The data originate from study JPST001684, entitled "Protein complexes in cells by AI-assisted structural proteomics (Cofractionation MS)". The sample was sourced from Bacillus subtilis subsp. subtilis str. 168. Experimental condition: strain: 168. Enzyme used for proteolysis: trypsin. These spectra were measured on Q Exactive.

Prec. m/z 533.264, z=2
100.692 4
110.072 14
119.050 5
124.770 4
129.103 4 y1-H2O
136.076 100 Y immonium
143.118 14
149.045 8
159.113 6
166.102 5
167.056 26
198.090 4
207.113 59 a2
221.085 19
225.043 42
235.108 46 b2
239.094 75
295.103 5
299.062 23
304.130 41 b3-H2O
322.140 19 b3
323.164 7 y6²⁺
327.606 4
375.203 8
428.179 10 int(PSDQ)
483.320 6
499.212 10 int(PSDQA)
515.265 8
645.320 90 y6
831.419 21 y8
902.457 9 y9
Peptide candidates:
#1 YASVPSDQAK	90%
Elemental formula: C46H72N12O17; Matched intensity: 60%; Backbone bonds with an ion: 4 of 9; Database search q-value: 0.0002; Protein match: Acetyl-coenzyme A carboxylase carboxyl transferase subunit beta (accD, C0SP93); Residues: 12-21; Taxon: Bacillus subtilis; Neutral mass: 1064.513 Da; Stretches of unproven order: P5-K10